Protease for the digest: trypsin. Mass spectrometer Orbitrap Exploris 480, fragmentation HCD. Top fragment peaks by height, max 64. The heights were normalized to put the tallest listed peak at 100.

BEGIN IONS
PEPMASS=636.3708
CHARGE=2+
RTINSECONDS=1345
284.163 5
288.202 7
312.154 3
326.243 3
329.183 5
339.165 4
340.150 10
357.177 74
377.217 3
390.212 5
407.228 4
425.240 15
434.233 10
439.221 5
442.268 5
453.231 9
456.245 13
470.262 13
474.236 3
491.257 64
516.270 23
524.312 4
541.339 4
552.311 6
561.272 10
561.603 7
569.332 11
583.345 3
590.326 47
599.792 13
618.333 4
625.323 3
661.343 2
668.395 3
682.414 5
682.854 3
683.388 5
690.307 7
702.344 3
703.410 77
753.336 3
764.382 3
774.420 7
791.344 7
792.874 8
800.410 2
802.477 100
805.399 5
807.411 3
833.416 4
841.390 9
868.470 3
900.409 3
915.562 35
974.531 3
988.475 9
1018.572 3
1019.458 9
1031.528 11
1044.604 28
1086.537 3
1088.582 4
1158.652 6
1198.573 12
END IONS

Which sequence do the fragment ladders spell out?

The precursor has m/z 636.3708 and charge 2+, which gives a neutral mass of 1270.727 Da.

y ladder as read from the C-terminus, with water plus a proton (19.018) as the base:
y(n) 377.217: +358.199 = residues not identified by this step
y(n) 434.233: +57.016 = G
y(n) 491.257: +57.024 = G
y(n) 590.326: +99.069 = V
y(n) 703.410: +113.084 = L/I
y(n) 802.477: +99.067 = V
y(n) 915.562: +113.085 = L/I
y(n) 1044.604: +129.042 = E
y(n) 1158.652: +114.048 = N
Last y ion to whole peptide (MH+): 113.08 = L/I

Reading from the N-terminal end, the b series starts at a proton (1.007):
b(n) 357.177: +356.170 = residues not identified by this step
b(n) 470.262: +113.085 = L/I
b(n) 569.332: +99.070 = V
b(n) 682.414: +113.082 = L/I

So far the sequence reads LNELVLVGG<gap 358.199>, with masses in place of the unread parts. I and L are not distinguished.

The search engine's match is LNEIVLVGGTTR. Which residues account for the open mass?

358.199 = TTR (calculated 358.196)
Peptide mass: 1270.725 Da (calculated).

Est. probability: 0.99
Marked peaks: y3 (377.217), y4 (434.233), y5 (491.257), y6 (590.326), y7 (703.410), y8 (802.477), y9 (915.562), y10 (1044.604), y11 (1158.652), b3 (357.177), b4 (470.262), b5 (569.332), b6 (682.414), y5-NH3 (474.236), b3-H2O (339.165), b3-NH3 (340.150), b4-NH3 (453.231), a3 (329.183), a4 (442.268), internal-IVL (326.243), internal-NEIV (456.245)